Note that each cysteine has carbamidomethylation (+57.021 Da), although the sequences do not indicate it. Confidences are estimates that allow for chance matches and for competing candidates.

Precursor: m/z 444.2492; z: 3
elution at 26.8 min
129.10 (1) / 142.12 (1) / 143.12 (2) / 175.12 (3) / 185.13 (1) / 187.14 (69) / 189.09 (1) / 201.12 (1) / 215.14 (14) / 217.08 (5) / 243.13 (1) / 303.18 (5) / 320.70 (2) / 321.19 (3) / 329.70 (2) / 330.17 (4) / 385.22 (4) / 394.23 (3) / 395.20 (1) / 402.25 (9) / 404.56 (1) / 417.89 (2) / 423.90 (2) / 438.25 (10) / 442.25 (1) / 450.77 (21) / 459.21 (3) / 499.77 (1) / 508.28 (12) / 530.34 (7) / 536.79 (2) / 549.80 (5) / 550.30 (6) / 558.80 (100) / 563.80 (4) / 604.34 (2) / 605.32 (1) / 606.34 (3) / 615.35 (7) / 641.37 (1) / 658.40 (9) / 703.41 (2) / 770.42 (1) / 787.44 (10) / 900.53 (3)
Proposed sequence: TLTDIEQKVQR
Reliability: confident
Formula: C56H99N17O20
Theoretical neutral mass: 1329.7252 Da
Mass error: +0.4 ppm
Backbone bonds with an ion: 10 of 10
Neutral mass: 1329.726 Da
Stretches of unproven order: none
Interpreted peaks:
175.12 y(1) +R
303.18 y(2) +Q
402.25 y(3) +V
530.34 y(4) +K
658.40 y(5) +Q
329.70 y(5)^2
787.44 y(6) +E
394.23 y(6)^2
900.53 y(7) +I
450.77 y(7)^2
508.28 y(8)^2 +D
558.80 y(9)^2 +T
615.35 y(10)^2 +L
215.14 b(2) +TL
385.22 y(3)-NH3
641.37 y(5)-NH3
321.19 y(5)-NH3^2
770.42 y(6)-NH3
442.25 y(7)-NH3^2
499.77 y(8)-NH3^2
549.80 y(9)-H2O^2
550.30 y(9)-NH3^2
606.34 y(10)-H2O^2
187.14 a(2)
438.25 p-H2O^3
189.09 internal TD-CO
217.08 internal TD
243.13 internal IE
330.17 internal LTD
459.21 internal TDIE

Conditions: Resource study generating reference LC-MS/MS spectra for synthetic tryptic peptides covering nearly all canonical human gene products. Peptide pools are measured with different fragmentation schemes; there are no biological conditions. The sample: run type: standard. The spectra were recorded with HCD fragmentation. Sample: chemically synthesised peptides.